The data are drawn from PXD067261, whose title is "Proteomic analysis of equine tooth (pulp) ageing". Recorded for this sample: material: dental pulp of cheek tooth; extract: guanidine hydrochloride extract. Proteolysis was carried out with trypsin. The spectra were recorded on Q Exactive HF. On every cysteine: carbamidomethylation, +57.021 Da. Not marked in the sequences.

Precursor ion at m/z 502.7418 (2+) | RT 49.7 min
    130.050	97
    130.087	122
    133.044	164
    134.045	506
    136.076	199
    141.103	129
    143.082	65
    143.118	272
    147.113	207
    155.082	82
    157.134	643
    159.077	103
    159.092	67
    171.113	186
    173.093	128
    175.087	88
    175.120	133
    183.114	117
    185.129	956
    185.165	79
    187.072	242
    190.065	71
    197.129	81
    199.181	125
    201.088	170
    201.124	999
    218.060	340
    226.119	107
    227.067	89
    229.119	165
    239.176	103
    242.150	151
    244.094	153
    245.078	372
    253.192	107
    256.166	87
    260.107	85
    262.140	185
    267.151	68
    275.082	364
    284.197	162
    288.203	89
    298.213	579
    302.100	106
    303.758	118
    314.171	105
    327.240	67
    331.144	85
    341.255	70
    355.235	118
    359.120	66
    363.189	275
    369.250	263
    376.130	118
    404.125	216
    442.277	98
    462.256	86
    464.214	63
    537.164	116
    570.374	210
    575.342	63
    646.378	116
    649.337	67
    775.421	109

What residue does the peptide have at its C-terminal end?
Aspartate (D)

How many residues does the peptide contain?
Peptide length = 10 residues.

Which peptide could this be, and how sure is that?
ALLAVCGGED
Confidence: 0.99

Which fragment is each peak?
{"134.045": "y1", "537.164": "y5", "185.129": "b2", "298.213": "b3", "369.250": "b4", "245.078": "y2-H2O", "302.100": "y3-H2O", "359.120": "y4-H2O", "157.134": "a2", "341.255": "a4", "244.094": "internal GGE", "275.082": "internal CGG", "284.197": "internal LAV", "331.144": "internal AVC", "404.125": "internal CGGE", "133.044": "imm C(cam)"}
Probable second peptide in the scan: DLEALVTDK [z=2] - y1 147.113, b2 229.119, y2 262.140, y3 363.189, y4 462.256, y5 575.342, y6 646.378, y7 775.421